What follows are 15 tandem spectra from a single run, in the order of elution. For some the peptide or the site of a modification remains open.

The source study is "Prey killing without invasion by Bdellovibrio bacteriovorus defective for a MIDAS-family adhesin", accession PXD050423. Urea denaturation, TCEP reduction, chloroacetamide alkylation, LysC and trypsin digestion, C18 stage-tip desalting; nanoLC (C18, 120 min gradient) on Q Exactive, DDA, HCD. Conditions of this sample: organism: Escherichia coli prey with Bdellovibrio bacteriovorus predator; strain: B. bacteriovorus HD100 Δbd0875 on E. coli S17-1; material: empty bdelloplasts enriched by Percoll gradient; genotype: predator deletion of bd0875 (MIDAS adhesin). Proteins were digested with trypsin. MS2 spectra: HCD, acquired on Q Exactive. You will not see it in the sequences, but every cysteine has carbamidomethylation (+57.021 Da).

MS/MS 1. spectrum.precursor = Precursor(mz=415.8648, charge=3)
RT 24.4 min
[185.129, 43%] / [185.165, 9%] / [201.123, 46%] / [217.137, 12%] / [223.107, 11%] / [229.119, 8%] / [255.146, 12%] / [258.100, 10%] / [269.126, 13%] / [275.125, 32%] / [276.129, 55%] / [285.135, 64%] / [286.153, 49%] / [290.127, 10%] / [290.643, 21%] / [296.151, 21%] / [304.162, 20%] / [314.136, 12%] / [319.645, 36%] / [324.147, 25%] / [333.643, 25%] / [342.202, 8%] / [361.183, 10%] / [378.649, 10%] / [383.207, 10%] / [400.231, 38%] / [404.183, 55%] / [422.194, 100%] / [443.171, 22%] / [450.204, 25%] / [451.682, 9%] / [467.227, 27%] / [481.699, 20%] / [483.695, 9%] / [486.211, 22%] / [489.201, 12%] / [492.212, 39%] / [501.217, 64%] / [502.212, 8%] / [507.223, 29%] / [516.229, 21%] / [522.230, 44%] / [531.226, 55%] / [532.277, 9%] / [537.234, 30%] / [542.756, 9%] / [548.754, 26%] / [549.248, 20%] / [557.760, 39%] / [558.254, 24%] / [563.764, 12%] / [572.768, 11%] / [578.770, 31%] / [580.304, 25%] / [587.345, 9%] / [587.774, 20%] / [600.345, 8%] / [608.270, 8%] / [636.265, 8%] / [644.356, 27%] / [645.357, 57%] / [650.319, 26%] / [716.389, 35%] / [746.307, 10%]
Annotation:
- 185.129: b2
- 286.153: y2-H2O
- 304.162: y2
- 450.204: y3-NH3
- 467.227: y3
- 481.699: y7++
- 522.230: y8-H2O++
- 531.226: y8++
- 578.770: y9-H2O++
- 580.304: y4
- 587.774: y9++
- 650.319: y5-NH3
Best hit: ALVQESIYER + a calcium ion in place of two protons (+37.947 Da) (site open) - 0.90

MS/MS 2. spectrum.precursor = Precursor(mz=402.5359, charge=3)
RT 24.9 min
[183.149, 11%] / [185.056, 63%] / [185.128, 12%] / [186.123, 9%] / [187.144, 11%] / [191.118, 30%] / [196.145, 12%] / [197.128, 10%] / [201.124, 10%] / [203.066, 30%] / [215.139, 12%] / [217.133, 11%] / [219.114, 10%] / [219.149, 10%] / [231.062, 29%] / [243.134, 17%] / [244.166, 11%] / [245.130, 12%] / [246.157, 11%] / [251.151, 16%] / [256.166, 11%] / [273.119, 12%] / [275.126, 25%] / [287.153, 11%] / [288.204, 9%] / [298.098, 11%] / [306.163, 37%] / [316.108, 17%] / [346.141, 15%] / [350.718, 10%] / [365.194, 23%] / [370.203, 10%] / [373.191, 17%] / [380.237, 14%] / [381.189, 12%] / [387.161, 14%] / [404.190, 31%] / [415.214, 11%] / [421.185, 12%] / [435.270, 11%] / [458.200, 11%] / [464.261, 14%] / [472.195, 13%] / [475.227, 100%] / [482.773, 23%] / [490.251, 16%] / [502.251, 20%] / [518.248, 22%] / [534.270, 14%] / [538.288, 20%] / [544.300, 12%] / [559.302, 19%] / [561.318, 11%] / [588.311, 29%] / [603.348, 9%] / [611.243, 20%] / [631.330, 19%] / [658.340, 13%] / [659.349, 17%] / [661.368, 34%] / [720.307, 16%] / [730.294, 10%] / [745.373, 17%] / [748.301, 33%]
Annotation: no ion series assigned
Best hit: no confident match

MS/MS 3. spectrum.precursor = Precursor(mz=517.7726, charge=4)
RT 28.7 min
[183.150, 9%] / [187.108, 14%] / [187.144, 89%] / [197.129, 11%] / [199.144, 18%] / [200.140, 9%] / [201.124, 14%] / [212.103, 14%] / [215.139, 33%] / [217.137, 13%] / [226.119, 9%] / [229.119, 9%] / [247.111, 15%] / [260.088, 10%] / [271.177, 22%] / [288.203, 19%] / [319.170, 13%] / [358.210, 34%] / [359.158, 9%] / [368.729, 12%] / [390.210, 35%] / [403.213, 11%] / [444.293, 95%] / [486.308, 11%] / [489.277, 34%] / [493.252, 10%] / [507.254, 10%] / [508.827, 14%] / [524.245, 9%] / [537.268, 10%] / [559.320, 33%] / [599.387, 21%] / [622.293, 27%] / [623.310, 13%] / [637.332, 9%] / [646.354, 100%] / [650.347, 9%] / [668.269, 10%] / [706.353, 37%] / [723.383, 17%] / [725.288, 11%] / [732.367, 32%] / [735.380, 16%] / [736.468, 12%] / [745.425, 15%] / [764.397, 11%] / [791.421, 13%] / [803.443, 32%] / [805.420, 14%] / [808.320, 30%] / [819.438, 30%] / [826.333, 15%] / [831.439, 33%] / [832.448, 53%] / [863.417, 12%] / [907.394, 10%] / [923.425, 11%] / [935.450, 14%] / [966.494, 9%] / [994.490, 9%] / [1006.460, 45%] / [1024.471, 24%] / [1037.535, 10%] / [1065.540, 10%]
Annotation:
- 199.144: b2
- 260.088: SDG internal
- 271.177: y2-NH3
- 288.203: y2
- 359.158: VSDG internal
- 444.293: y4
- 559.320: y5
- 623.310: b6
- 646.354: y6
- 723.383: y14++
- 745.425: y7
- 832.448: y8
- 923.425: b9
- 1006.460: b10-H2O
- 1024.471: b10
Best hit: VVSEAHNEGTIVSVSDGVIR - 0.99
Modified residues: none
Matched intensity: 36%
Order not shown by the fragments: S3-H6, N7-G9, I11-V12, G17-V18, I19-R20

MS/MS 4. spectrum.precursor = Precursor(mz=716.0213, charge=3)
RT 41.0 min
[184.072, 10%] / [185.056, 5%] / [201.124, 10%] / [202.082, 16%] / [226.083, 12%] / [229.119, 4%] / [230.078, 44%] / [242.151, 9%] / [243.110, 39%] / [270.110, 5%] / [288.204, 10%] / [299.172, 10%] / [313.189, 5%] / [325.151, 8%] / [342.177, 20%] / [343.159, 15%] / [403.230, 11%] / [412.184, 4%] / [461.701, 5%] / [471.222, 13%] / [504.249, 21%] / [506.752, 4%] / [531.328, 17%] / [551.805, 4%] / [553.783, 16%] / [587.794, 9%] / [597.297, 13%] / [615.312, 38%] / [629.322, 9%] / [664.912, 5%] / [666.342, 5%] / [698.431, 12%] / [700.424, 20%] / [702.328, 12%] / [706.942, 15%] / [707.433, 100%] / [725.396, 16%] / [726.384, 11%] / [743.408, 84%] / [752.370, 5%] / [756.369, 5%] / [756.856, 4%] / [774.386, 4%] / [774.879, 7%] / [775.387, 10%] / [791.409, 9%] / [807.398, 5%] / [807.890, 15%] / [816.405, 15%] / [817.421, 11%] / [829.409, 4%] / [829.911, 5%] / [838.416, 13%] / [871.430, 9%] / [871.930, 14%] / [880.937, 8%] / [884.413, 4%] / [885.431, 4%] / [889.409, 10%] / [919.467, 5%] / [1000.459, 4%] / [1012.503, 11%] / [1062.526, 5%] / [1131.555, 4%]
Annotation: no ion series assigned
Best hit: not identified

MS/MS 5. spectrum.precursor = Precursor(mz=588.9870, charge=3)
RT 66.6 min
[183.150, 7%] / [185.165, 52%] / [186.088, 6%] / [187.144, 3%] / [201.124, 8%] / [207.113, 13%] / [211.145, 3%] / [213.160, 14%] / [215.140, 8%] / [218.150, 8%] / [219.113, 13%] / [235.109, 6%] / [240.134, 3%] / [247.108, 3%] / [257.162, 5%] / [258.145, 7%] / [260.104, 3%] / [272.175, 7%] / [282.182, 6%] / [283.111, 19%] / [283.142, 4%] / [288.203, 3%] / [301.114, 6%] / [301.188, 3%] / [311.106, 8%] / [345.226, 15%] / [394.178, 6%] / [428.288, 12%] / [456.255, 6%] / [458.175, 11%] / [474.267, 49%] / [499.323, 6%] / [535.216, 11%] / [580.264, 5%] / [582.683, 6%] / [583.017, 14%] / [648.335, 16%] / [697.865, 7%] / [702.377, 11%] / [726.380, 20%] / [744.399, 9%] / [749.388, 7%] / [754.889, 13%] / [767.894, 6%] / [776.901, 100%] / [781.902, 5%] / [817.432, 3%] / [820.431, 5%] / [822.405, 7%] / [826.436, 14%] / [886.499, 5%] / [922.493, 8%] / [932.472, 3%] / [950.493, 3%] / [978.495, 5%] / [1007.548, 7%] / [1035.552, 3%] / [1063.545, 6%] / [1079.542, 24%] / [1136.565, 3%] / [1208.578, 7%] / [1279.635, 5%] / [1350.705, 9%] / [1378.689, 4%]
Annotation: no ion series assigned
Best hit: unassigned

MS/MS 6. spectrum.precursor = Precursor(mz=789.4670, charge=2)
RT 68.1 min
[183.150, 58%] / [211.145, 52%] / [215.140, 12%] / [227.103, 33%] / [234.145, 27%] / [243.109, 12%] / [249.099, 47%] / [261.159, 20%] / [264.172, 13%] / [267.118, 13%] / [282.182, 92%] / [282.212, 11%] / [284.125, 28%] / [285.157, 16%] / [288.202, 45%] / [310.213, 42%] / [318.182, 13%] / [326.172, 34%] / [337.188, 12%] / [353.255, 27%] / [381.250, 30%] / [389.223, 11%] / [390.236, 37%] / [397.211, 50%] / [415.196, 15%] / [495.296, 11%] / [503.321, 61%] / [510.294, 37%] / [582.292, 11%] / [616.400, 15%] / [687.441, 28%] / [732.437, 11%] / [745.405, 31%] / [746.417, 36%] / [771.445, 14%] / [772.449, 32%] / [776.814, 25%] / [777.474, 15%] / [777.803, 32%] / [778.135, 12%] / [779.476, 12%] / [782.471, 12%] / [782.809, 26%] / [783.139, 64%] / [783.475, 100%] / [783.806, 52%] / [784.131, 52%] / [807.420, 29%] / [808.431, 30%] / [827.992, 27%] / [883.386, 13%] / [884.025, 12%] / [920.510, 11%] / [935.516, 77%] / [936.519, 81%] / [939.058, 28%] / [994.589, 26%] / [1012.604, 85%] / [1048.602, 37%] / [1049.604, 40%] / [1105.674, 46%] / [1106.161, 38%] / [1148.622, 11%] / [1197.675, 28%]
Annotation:
- 234.145: y2
- 264.172: b3-H2O
- 282.182: b3
- 285.157: VNA internal
- 310.213: PIV internal
- 326.172: PEV internal
- 353.255: a4
- 381.250: b4
- 390.236: y4
- 397.211: APEV internal
- 495.296: b5
- 503.321: y5
- 510.294: PEVAI internal
- 616.400: y6
- 687.441: y7
- 994.589: y10-H2O
- 1012.604: y10
- 1197.675: y12
Best hit: APIVNAPEVAILGVSK - 0.99
Modified residues: none
Matched intensity: 32%
Order not shown by the fragments: A1-I3, P7-V9, G13-V14, S15-K16

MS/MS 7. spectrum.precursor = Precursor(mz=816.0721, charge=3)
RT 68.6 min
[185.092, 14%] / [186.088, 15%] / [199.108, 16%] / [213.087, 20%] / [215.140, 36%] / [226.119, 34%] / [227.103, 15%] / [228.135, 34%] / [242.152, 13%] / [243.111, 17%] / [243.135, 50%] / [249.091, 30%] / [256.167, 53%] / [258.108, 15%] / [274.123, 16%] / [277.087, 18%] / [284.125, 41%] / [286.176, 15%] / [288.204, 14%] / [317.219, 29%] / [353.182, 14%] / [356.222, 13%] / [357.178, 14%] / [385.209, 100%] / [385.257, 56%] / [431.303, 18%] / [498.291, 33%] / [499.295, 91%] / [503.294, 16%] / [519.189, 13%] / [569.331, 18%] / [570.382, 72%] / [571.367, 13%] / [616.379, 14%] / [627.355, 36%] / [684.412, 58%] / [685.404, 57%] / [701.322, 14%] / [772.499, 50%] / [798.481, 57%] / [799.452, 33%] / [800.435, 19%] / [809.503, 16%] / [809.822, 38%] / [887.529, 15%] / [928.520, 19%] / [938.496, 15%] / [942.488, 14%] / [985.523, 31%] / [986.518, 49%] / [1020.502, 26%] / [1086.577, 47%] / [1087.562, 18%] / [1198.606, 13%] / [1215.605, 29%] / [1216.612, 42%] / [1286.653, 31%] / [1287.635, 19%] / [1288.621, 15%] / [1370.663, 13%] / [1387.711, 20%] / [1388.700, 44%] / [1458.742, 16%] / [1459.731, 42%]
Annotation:
- 213.087: b2-CH4SO
- 249.091: a2
- 277.087: b2
- 286.176: LAT internal
- 288.204: y2
- 356.222: LEL internal
- 357.178: NLE internal
- 385.257: y3
- 519.189: b4
- 570.382: y5
- 685.404: y6
- 800.435: y7
- 986.518: y8
- 1087.562: y9
- 1198.606: y10-H2O
- 1216.612: y10
- 1287.635: y11
- 1370.663: y12-H2O
- 1388.700: y12
- 1459.731: y13
Best hit: M[Oxidation]EQNLELLATAETWDN[Deamidated]GKPIR - 0.90
Modified residues: oxidation on M1 and deamidation on N16
Matched intensity: 31%
Order not shown by the fragments: M1-E2, Q3-N4, L5-L8, G17-K18, I20-R21

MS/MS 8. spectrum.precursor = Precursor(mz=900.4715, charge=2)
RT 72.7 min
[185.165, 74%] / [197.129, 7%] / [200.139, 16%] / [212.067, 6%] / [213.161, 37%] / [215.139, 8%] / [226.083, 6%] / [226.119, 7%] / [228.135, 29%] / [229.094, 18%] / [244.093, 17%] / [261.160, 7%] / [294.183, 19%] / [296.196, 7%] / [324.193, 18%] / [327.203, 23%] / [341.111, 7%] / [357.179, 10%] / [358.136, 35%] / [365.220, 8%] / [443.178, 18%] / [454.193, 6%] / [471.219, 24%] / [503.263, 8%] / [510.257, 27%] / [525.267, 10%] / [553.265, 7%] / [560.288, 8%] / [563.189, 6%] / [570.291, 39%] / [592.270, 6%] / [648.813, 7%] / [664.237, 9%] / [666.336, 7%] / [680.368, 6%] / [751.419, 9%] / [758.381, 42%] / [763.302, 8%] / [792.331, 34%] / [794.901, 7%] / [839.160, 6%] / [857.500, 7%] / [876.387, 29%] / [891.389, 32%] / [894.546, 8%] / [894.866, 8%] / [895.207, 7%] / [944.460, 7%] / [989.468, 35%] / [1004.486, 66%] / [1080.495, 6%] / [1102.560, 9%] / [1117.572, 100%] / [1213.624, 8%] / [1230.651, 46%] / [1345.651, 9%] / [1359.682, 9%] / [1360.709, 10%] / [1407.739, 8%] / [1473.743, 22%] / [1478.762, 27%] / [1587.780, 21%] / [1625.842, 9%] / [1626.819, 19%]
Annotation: no ion series assigned
Best hit: no reliable match

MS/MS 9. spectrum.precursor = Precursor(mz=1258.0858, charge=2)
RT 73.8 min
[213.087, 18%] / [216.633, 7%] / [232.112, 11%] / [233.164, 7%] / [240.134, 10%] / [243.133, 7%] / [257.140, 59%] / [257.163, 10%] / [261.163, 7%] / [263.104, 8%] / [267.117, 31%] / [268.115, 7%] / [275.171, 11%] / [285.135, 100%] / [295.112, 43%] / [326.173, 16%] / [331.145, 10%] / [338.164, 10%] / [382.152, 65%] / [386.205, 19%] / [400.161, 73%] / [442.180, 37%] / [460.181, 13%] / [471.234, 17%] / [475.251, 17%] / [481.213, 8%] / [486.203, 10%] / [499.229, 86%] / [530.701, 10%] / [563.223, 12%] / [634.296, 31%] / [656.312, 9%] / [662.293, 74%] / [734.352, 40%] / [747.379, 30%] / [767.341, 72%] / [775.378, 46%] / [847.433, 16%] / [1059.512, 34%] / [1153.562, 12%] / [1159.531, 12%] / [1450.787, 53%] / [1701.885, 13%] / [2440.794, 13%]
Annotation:
- 213.087: PD internal
- 257.140: a2
- 257.163: y2-H2O
- 263.104: FD internal
- 275.171: y2
- 285.135: b2
- 326.173: PDI internal
- 331.145: CVA internal
- 382.152: b3-H2O
- 386.205: y3-H2O
- 400.161: b3
- 471.234: a4
- 475.251: y4
- 486.203: PDIC internal
- 499.229: b4
- 634.296: a5
- 662.293: b5
- 734.352: y6
- 747.379: a6
- 775.378: b6
- 847.433: y7
- 1059.512: y9
- 1159.531: b10-H2O
Best hit: HFDVYILSDSYNPDICVAEQK at M+2 - 0.85; or HFDVYILSDSYN[Deamidated]PDICVAEQK at M+1 - 0.15
The 1 Da shift has two readings: isotope or deamidation.
Modified residues: only the fixed ones
Matched intensity: 67%
Order not shown by the fragments: H1-F2, L7-N12, P13-D14, C16-V17, A18-E19, Q20-K21

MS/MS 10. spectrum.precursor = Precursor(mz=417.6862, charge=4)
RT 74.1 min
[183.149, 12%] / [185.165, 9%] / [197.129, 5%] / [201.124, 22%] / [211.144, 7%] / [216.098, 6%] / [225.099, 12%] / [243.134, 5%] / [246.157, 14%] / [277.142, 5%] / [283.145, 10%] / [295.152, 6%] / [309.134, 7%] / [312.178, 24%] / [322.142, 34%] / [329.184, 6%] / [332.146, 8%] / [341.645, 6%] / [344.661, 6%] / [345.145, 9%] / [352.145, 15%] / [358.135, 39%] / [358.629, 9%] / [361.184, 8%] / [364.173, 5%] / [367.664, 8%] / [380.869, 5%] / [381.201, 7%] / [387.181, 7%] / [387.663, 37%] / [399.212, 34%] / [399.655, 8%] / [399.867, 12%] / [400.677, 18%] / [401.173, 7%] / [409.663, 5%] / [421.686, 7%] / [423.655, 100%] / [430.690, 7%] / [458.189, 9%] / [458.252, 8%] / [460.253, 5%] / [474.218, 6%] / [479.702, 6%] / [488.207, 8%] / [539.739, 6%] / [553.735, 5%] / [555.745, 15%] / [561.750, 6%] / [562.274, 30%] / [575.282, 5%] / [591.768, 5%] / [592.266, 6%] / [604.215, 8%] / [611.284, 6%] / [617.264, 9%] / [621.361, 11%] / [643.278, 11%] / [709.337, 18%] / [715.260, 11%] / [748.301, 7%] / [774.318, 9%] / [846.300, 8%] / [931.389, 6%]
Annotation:
- 295.152: y2-NH3
- 312.178: y2
- 381.201: y3-H2O
- 399.212: y3
- 488.207: y7++
- 562.274: y4
- 709.337: y5
- 846.300: b7
Best hit: MGLEYVDIFYSHR with a calcium ion in place of two protons (+37.947 Da) (unlocalised) - 0.90

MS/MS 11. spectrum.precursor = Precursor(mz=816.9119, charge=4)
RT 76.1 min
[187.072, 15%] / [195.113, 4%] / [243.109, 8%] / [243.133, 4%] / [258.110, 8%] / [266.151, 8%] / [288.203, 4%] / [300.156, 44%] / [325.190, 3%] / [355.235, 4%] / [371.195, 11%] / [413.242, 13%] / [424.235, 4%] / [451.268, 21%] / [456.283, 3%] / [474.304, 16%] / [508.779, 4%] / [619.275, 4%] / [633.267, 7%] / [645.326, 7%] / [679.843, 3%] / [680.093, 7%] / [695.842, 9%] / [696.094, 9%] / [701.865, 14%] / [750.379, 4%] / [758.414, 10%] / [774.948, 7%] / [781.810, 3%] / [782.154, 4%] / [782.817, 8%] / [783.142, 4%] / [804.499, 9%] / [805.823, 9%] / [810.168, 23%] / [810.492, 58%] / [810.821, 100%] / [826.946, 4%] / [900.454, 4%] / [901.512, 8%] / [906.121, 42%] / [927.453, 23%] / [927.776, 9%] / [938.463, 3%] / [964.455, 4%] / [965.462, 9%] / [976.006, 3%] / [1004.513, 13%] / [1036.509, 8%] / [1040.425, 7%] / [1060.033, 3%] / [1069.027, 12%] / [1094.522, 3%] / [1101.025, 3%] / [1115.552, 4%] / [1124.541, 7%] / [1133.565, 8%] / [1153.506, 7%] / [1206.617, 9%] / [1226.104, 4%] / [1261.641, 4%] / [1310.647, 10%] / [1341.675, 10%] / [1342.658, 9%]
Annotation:
- 187.072: b2
- 266.151: APP internal
- 300.156: b3
- 413.242: b4
- 451.268: y8++
- 474.304: y4
- 508.779: y9++
- 645.326: y12++
- 701.865: y13++
- 758.414: y14++
- 826.946: y15++
- 901.512: y8
- 927.453: y26+++
- 1004.513: y20-CH4SO++
- 1036.509: y20++
- 1101.025: y21++
- 1115.552: b22-H2O++
- 1124.541: b22++
Best hit: DALLAPPAWQEGGSM[Oxidation]AHLLGTDDVGRDVLSR at M+1 - 0.90
Modified residues: oxidation on M15
Matched intensity: 31%
Order not shown by the fragments: D1-A2, P6-Q10, G12-A16, G20-D22, V24-D27, V28-R31

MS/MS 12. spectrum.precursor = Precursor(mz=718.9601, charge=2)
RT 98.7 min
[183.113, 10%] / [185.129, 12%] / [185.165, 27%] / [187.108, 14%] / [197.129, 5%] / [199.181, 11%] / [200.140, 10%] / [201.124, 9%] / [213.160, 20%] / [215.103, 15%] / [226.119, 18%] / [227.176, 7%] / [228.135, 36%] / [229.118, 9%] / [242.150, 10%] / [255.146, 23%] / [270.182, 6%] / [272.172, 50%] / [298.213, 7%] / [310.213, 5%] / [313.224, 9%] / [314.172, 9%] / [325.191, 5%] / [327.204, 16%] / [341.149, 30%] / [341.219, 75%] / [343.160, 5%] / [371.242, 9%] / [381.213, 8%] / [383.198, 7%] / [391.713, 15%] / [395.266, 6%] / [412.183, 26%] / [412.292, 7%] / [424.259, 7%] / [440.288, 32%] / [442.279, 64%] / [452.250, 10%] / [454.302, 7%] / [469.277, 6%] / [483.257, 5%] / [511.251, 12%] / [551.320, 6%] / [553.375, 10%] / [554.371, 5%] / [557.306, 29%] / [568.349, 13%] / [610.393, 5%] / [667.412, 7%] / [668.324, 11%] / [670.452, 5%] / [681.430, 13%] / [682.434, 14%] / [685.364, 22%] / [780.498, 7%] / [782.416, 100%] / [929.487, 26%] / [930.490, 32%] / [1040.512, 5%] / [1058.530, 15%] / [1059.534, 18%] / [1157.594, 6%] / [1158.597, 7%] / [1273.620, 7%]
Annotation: no ion series assigned
Best hit: unassigned

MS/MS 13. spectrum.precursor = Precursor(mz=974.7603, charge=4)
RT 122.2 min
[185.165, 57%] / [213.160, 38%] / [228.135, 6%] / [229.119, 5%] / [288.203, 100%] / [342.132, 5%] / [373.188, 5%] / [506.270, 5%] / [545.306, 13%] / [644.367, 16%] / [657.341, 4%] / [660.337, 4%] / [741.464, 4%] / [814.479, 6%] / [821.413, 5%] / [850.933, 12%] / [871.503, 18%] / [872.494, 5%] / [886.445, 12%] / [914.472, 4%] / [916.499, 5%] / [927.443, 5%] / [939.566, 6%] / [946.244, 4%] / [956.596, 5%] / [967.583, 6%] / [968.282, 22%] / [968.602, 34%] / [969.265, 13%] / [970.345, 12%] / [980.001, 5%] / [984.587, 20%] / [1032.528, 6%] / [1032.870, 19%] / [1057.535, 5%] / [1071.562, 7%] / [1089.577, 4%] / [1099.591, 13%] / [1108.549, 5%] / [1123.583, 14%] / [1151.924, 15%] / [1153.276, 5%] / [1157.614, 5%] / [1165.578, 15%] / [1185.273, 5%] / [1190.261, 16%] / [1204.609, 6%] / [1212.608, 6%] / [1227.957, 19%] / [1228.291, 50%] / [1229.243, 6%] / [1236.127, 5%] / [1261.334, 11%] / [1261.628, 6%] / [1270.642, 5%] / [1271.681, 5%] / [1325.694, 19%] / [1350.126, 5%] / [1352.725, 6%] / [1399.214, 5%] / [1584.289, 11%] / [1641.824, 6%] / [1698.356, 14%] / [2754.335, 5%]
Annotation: no ion series assigned
Best hit: no peptide assigned

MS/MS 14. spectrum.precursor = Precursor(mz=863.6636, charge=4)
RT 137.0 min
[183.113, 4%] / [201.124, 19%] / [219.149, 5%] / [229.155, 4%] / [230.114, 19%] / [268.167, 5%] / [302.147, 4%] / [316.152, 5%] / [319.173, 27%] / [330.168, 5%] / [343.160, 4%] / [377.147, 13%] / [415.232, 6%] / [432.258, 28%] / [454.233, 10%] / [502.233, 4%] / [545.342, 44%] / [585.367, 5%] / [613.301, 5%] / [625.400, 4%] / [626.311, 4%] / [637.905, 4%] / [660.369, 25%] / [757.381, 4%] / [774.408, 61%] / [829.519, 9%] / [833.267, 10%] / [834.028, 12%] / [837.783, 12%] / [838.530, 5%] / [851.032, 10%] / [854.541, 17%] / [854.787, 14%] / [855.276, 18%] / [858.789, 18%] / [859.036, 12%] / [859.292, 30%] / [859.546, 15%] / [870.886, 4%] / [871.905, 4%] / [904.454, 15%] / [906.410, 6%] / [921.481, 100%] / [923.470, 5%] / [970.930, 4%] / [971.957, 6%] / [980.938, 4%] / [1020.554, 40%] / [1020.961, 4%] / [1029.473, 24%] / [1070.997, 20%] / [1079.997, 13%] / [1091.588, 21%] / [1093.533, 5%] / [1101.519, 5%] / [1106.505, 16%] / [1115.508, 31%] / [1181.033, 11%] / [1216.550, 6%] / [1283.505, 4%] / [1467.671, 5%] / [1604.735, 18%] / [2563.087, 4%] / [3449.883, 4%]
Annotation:
- 183.113: b2-H2O
- 201.124: b2
- 268.167: PGL internal
- 302.147: y3-NH3
- 319.173: y3
- 330.168: b3
- 343.160: NDI internal
- 377.147: FND internal
- 415.232: y4-NH3
- 432.258: y4
- 454.233: PGLAD internal
- 545.342: y5
- 660.369: y6
- 757.381: y7-NH3
- 774.408: y7
- 870.886: b17-H2O++
- 904.454: y8-NH3
- 921.481: y8
- 971.957: b19++
- 1020.554: y9
- 1020.961: b20-NH3++
- 1029.473: b20++
- 1070.997: b21-H2O++
- 1079.997: b21++
- 1091.588: y10
- 1106.505: b22-H2O++
- 1115.508: b22++
- 1181.033: b23++
- 1216.550: b24++
Best hit: SLEANN[Deamidated]GHDGTWIAHPGLADTAMAVFNDILGSR - 0.80; or SLEAN[Deamidated]NGHDGTWIAHPGLADTAMAVFNDILGSR - 0.15
The fragments leave the site open.

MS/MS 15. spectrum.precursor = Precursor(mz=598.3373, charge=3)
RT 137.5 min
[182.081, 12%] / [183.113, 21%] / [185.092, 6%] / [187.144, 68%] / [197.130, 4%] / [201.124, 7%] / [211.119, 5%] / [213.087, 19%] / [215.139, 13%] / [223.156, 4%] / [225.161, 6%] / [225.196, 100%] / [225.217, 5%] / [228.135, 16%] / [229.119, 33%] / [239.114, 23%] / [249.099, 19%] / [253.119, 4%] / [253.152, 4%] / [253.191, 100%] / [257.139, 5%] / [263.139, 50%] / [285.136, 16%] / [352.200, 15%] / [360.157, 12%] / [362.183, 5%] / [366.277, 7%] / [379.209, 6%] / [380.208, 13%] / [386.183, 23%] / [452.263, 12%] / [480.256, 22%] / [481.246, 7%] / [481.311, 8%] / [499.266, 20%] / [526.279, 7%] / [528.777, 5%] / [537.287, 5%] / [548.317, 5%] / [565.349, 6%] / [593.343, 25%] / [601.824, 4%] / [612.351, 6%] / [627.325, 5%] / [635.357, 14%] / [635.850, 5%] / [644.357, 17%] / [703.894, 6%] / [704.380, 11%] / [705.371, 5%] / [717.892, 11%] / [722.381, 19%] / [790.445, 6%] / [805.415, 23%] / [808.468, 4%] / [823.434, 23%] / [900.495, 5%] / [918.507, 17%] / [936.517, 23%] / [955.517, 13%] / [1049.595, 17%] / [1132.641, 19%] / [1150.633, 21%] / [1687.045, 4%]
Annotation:
- 187.144: a2
- 197.130: b2-H2O
- 215.139: b2
- 228.135: y2-H2O
- 229.119: y2-NH3
- 352.200: ITH internal
- 379.209: LQH internal
- 386.183: THF internal
- 452.263: a4
- 480.256: b4
- 499.266: ITHF internal
- 526.279: HFLQ internal
- 565.349: a5
- 593.343: b5
- 635.357: b11-H2O++
- 635.850: b11-NH3++
- 644.357: b11++
- 704.380: b6-H2O
- 717.892: b12++
- 722.381: b6
- 805.415: b7-H2O
- 823.434: b7
- 918.507: b8-H2O
- 936.517: b8
- 1049.595: b9
- 1132.641: b10-H2O
- 1150.633: b10
Best hit: TLQHIETLITHFLQV - 0.99
Modified residues: none
Matched intensity: 48%
Order not shown by the fragments: T1-L2, Q3-H4, L13-V15